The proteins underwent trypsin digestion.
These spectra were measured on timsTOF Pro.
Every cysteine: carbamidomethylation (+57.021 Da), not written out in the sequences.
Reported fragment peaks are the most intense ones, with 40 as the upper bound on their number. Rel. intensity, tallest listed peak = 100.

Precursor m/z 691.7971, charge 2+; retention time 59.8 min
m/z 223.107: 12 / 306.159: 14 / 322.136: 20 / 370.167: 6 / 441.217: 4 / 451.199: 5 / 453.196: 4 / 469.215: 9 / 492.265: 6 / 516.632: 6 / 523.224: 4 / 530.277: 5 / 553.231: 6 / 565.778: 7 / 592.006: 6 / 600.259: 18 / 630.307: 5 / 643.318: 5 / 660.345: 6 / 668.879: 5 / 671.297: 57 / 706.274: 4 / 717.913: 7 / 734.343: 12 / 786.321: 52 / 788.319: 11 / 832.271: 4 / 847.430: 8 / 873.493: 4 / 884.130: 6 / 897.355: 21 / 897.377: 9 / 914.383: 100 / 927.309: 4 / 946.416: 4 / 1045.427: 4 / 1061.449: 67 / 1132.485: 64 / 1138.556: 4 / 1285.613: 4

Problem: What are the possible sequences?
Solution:
1. SYAFQDAMYMR (prob. 99%)

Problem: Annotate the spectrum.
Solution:
y2: 306.16
y4: 600.26
y5: 671.30
y6: 786.32
y8: 1061.45
y9: 1132.49
b3: 322.14
b4: 469.22
b8: 914.38
b4-H2O: 451.20
b8-NH3: 897.36
a2: 223.11